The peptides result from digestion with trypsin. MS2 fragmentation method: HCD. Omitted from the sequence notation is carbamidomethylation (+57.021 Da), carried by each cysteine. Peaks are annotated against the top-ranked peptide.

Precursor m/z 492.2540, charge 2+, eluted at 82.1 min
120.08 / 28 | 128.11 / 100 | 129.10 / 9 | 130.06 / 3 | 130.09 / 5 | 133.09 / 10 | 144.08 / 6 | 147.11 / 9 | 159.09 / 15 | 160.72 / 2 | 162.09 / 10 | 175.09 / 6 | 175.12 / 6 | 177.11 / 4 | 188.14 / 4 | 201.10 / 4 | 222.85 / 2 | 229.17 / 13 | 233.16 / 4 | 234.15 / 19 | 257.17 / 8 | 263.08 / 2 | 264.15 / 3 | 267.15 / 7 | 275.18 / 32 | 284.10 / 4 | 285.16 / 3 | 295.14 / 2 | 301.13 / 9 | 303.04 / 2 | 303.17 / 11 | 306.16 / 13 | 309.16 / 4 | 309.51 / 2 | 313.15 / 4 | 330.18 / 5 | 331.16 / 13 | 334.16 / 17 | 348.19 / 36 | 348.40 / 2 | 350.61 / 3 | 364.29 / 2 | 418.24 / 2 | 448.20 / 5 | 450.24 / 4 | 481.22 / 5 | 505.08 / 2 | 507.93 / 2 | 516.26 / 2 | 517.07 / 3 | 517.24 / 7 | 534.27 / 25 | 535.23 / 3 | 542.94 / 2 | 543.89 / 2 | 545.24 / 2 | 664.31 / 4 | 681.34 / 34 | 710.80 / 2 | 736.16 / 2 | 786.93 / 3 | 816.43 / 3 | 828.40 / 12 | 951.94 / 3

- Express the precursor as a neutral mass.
  From (m/z − 1.00728) × 2 we get 982.493 Da.

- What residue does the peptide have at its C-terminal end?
  Lysine, written K.

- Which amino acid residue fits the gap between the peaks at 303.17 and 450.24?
  Gap of 147.07 observed, consistent with residue mass 147.07 for phenylalanine (F).

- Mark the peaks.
  147.11 [y1 +K]; 234.15 [y2 +S]; 348.19 [y3 +N]; 534.27 [y4 +W]; 681.34 [y5 +F]; 828.40 [y6 +F]; 303.17 [b2 +[Acetyl]-LF]; 450.24 [b3 +F]; 129.10 [y1-18]; 130.09 [y1-17]; 330.18 [y3-18]; 331.16 [y3-17]; 516.26 [y4-18]; 517.24 [y4-17]; 664.31 [y5-17]; 285.16 [b2-18]; 128.11 [a1]; 275.18 [a2]; 267.15 [int FF-28]; 295.14 [int FF]; 301.13 [int WN]; 306.16 [int FW-28]; 334.16 [int FW]; 448.20 [int FWN]; 481.22 [int FFW]; 535.23 [int FWNS]; 120.08 [immonium F]; 159.09 [immonium W]

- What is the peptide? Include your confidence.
  [Acetyl]-LFFWNSK (prob. 0.99)

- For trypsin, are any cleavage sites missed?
  None present.

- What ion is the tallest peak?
  Ion: a1. m/z: 128.11. Corresponds to the first residue (L), charge 1+, minus CO.